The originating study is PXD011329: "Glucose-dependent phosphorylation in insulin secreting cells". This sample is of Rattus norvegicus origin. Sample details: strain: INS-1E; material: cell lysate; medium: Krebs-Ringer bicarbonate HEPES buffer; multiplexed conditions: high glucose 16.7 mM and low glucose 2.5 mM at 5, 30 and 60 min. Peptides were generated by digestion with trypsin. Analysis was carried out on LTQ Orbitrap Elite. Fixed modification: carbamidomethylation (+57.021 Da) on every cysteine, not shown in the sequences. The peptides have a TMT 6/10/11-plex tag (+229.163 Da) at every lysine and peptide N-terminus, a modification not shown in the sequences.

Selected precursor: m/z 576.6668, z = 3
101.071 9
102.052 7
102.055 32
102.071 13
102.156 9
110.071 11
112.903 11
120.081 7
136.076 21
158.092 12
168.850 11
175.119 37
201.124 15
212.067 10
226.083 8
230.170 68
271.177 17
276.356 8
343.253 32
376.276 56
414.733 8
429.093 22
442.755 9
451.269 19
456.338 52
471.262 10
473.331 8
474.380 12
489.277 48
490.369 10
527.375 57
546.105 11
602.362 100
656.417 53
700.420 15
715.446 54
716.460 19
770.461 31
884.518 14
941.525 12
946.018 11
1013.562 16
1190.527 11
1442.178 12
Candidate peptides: {"LLAENNEIISNIR": "99%"}
PTMs: only the fixed ones
Chemical formula: C72[13C]4H131N20[15N]O24
Calculated mass: 1726.9780 Da
Mass error: +0.3 ppm
Matched intensity: 60%
Bonds covered: 9 of 12
Observed mass: 1726.979 Da
Order not shown by the fragments: N6-E7, S10-I12
Annotation:
602.362  y5
230.170  whole tag
527.375  b3
715.446  y6
656.417  b4
456.338  b2
489.277  y4
175.119  y1
343.253  b1
102.055  E immonium
770.461  b5
271.177  y2-NH3
201.124  int IS
158.092  y1-NH3